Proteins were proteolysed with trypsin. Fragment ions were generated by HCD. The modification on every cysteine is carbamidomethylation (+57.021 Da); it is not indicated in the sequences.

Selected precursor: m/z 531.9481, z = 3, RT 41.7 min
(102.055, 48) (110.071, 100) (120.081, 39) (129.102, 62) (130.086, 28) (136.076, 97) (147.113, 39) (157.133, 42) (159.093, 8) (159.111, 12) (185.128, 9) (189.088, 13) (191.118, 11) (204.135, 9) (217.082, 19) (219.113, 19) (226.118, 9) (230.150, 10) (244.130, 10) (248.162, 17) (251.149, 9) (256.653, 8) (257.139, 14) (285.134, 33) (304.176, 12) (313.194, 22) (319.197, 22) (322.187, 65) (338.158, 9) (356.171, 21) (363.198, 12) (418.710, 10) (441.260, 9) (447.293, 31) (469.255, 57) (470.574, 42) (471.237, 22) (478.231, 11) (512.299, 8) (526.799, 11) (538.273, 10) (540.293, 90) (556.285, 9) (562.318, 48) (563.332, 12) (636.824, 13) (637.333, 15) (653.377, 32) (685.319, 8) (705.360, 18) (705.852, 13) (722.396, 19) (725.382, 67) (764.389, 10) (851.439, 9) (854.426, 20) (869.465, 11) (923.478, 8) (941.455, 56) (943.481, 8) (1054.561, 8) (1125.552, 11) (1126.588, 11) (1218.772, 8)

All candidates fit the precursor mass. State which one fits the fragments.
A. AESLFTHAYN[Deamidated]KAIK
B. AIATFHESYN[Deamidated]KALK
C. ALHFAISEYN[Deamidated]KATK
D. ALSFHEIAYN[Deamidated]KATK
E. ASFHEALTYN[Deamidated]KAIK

The answer is C. Matched b and y ion counts: 1 for A, 3 for B, 17 for C, 12 for D and 1 for E.

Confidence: 99%
Interpreted peaks: y1 at 147.113; y2 at 248.162; y3 at 319.197; y4 at 447.293; y5 at 562.318; y6 at 725.382; y6^2+ at 363.198; y7 at 854.426; y8 at 941.455; y8^2+ at 471.237; y11^2+ at 636.824; y12^2+ at 705.360; y12^3+ at 470.574; b2 at 185.128; b3 at 322.187; b4 at 469.255; b5 at 540.293; b6 at 653.377; y1-H2O at 129.102; y1-NH3 at 130.086; y2-H2O at 230.150; y7-H2O^2+ at 418.710; b3-H2O at 304.176; b7-H2O at 722.396; b8-H2O at 851.439; a2 at 157.133; a4 at 441.260; a5 at 512.299; internal SE-CO at 189.088; internal FA-CO at 191.118; internal SE at 217.082; internal FA at 219.113; internal N[Deamidated]K at 244.130; internal LH at 251.149; internal HF-CO at 257.139; internal HF at 285.134; internal HFA at 356.171; internal YN[Deamidated]KA at 478.231; imm. E at 102.055; imm. H at 110.071; imm. F at 120.081; imm. Y at 136.076